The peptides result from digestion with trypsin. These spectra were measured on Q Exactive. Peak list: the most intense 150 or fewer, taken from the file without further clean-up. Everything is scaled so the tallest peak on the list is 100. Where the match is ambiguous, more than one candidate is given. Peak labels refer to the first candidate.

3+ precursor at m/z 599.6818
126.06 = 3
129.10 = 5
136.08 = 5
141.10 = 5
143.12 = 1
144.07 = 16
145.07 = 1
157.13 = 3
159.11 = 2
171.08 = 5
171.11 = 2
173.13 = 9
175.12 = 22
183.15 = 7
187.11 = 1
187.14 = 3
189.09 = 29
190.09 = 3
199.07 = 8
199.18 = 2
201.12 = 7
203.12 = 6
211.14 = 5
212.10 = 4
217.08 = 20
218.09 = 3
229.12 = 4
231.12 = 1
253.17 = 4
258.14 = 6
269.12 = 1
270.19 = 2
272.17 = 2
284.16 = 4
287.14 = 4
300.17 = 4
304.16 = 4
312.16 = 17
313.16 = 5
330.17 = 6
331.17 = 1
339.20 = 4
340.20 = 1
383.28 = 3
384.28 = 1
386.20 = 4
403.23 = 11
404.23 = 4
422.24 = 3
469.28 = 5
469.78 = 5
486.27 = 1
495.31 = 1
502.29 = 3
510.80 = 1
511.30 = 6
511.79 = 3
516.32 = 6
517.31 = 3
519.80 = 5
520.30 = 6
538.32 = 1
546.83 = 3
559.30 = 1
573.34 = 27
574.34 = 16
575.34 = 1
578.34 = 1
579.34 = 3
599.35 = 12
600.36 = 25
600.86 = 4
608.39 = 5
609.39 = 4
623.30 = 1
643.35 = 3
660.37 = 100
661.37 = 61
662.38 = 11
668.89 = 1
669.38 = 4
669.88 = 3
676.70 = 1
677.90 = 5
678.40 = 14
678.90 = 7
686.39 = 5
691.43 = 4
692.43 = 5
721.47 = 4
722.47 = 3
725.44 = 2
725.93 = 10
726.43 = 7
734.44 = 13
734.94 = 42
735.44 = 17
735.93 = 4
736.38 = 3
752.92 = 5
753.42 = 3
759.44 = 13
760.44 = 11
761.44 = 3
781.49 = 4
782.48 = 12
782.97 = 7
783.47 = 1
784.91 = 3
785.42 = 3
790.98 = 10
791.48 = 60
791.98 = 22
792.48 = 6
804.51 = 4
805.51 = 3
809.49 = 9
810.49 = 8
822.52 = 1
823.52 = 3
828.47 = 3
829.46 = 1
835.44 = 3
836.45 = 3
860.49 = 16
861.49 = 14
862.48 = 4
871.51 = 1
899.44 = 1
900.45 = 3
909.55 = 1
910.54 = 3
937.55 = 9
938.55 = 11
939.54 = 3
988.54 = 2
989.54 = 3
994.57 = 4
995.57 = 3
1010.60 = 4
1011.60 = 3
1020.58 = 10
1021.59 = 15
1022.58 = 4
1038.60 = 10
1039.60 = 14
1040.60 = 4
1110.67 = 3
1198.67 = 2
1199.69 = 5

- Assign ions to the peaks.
  y6 = 660.37 | y6 isotope = 661.37 | b7-H2O = 791.48 | a2 = 189.09 | y5 = 573.34 | y1 = 175.12 | b2 = 217.08 | b3-H2O = 312.16 | y8 = 860.49 | y5 isotope = 574.34 | y8 isotope = 861.49 | b6-H2O = 678.40 | y7 = 759.44 | y13++ = 734.44 | y14-NH3++ = 782.48 | y3 = 403.23 | y7 isotope = 760.44 | y6 2nd isotope = 662.38 | y14++ = 790.98 | b9 = 1038.60 | b9-H2O = 1020.58 | y13-NH3++ = 725.93 | b8 = 937.55 | internal TV-CO = 173.13 | b7 = 809.49 | b7 isotope = 810.49 | b2-H2O = 199.07 | y13-NH3++ isotope = 726.43 | internal TV = 201.12 | internal PL-CO = 183.15 | b3 = 330.17 | y4 = 516.32 | b9++ isotope = 520.30 | b7-H2O isotope = 792.48 | internal SGI = 258.14 | b9++ = 519.80 | b3-H2O isotope = 313.16 | b8++ isotope = 469.78 | internal PL = 211.14 | y12++ = 677.90 | b8++ = 469.28 | y2 = 304.16 | y3 isotope = 404.23 | y2-NH3 = 287.14 | y3-NH3 = 386.20 | internal VE = 229.12 | y8 2nd isotope = 862.48 | y12-NH3++ = 669.38 | internal PLQ = 339.20 | a7 = 781.49 | a9 = 1010.60 | y12-NH3++ isotope = 669.88 | y4 isotope = 517.31 | b2 isotope = 218.09 | internal LLR = 383.28 | a9 isotope = 1011.60 | a2 isotope = 190.09 | y6-NH3 = 643.35 | y7 2nd isotope = 761.44 | y9 isotope = 989.54 | internal GI = 171.11 | y9 = 988.54 | y11 = 1198.67 | internal VS-CO = 159.11 | y13-H2O++ = 725.44 | internal LR = 270.19 | internal VS = 187.11 | b3 isotope = 331.17 | b9-H2O++ = 510.80 | y5 2nd isotope = 575.34 | internal RPLQ = 495.31 | y12-H2O++ = 668.89 | y9-NH3++ = 486.27 | a8 = 909.55 | internal GI-CO = 143.12

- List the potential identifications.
  DTLLRPLQTVSGIVER
Conf.: 0.99

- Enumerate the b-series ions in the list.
  b2, b3, b7, b8 and b9.

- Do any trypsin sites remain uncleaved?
  Missed sites: 0.

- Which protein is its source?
  Beta sliding clamp (C5615_00020, A0A2S8J4W5, Burkholderia cepacia), residues 9 to 24 (shared; other genes: 4).

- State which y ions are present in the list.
  y1, y2, y3, y4, y5, y6, y7, y8, y9, y11, y12, y13 and y14.